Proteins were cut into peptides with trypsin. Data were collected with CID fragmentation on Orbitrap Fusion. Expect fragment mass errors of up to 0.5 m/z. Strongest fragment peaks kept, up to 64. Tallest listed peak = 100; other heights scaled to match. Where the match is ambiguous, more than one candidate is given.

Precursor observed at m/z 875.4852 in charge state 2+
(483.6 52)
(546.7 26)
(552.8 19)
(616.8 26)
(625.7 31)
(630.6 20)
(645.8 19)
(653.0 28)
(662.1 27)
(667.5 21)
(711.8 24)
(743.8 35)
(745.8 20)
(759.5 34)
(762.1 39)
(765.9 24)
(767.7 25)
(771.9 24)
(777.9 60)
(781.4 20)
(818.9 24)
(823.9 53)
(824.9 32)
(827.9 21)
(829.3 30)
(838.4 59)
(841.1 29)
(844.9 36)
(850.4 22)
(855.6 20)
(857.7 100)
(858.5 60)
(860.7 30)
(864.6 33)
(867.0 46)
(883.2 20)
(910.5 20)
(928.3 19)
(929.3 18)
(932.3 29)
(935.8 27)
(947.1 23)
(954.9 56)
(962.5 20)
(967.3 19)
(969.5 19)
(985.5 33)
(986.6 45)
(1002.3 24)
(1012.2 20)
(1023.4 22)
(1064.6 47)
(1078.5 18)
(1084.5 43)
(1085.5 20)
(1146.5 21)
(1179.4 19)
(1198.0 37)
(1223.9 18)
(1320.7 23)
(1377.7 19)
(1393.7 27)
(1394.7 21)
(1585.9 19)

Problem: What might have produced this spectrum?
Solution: SRLPVIVGFGGYNSAGR - firm, 99%

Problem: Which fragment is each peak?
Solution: {"y6": 667.5, "y8": 781.4, "y9-H2O": 910.5, "y9": 928.3, "b9": 969.5, "y10": 985.5, "y11": 1084.5, "y11 isotope": 1085.5, "y12": 1198.0, "y14": 1393.7, "y14 isotope": 1394.7}

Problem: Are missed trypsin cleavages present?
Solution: 1, located after R2.

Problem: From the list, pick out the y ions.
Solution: y6, y8, y9, y10, y11, y12 and y14.